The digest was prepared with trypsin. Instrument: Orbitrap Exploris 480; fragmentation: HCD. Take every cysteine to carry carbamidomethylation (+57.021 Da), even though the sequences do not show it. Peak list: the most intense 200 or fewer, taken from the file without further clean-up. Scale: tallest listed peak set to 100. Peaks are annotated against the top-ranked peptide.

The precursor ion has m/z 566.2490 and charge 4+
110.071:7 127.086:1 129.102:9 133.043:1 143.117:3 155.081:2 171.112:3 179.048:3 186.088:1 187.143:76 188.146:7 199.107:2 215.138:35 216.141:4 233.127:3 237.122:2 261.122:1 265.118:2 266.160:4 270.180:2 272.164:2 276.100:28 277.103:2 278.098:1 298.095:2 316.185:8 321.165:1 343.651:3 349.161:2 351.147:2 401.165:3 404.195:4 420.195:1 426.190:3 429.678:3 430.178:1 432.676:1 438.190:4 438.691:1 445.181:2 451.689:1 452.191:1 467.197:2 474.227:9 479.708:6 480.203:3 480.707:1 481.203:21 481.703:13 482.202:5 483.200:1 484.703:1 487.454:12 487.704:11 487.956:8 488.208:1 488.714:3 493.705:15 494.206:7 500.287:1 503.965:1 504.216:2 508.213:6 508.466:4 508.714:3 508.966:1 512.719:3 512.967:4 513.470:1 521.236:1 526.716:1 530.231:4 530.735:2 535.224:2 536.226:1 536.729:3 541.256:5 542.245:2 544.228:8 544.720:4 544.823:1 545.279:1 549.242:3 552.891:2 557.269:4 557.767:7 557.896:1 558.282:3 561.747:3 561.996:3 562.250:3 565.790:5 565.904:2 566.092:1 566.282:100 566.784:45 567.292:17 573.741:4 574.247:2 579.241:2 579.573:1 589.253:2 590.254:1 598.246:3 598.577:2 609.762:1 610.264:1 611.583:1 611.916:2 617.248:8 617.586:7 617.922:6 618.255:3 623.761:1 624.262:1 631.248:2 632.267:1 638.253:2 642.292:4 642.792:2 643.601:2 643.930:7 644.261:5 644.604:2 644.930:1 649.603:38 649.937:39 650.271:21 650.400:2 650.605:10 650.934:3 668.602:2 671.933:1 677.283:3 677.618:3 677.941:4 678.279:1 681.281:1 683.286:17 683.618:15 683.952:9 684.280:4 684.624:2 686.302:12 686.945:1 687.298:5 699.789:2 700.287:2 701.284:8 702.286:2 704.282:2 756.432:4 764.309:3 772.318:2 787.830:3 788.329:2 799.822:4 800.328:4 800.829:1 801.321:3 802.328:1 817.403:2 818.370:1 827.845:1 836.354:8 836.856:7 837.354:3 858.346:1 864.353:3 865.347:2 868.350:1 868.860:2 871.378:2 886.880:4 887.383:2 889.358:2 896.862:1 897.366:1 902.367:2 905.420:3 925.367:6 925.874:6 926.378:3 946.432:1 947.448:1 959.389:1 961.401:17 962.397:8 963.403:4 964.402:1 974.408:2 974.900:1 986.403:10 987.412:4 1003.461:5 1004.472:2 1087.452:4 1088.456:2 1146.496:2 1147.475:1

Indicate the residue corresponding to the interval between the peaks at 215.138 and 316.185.
gap=101.047; residue=threonine (T); residue mass=101.048

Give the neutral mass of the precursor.
Computed: 2260.967 Da. Method: (m/z − 1.00728) × 4.

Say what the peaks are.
{"179.048": "y1", "276.100": "y2", "404.195": "y3", "541.256": "y4", "701.284": "y5", "351.147": "y5^2", "864.353": "y6", "432.676": "y6^2", "961.401": "y7", "481.203": "y7^2", "1146.496": "y9", "573.741": "y9^2", "631.248": "y10^2", "699.789": "y11^2", "764.309": "y12^2", "799.822": "y13^2", "868.350": "y14^2", "579.241": "y14^3", "896.862": "y15^2", "598.246": "y15^3", "925.367": "y16^2", "617.248": "y16^3", "649.603": "y17^3", "487.454": "y17^4", "683.286": "y18^3", "512.719": "y18^4", "215.138": "b2", "316.185": "b3", "521.236": "b15^3", "536.729": "y8-NH3^2", "642.292": "b13-H2O^2", "187.143": "a2", "561.747": "prec-H2O^4", "561.996": "prec-NH3^4", "127.086": "internal-PG-CO", "155.081": "internal-PG", "171.112": "internal-TP-CO", "186.088": "internal-GQ", "199.107": "internal-TP", "233.127": "internal-PY-CO", "261.122": "internal-PY", "266.160": "internal-HK", "298.095": "internal-CH", "349.161": "internal-PGGH", "420.195": "internal-PGGHA", "426.190": "internal-CHK", "549.242": "internal-PGGHAE", "589.253": "internal-YCHK", "686.302": "internal-PYCHK", "110.071": "H immonium", "133.043": "C(cam) immonium", "188.146": "a2 iso1", "216.141": "b2 iso1", "277.103": "y2 iso1", "481.703": "y7^2 iso1", "482.202": "y7^2 iso2", "487.704": "y17^4 iso1", "487.956": "y17^4 iso2", "488.208": "y17^4 iso3", "512.967": "y18^4 iso1", "562.250": "prec-NH3^4 iso1", "574.247": "y9^2 iso1", "579.573": "y14^3 iso1", "590.254": "internal-YCHK iso1", "598.577": "y15^3 iso1", "617.586": "y16^3 iso1", "617.922": "y16^3 iso2", "618.255": "y16^3 iso3", "642.792": "b13-H2O^2 iso1", "649.937": "y17^3 iso1", "650.271": "y17^3 iso2", "650.605": "y17^3 iso3", "683.618": "y18^3 iso1", "683.952": "y18^3 iso2", "700.287": "y11^2 iso1", "702.286": "y5 iso1", "800.328": "y13^2 iso1", "800.829": "y13^2 iso2", "868.860": "y14^2 iso1", "897.366": "y15^2 iso1", "925.874": "y16^2 iso1", "926.378": "y16^2 iso2", "962.397": "y7 iso1", "963.403": "y7 iso2", "964.402": "y7 iso3"}

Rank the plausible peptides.
TLTPGGHAEHDGQPYCHKPC, probability 99%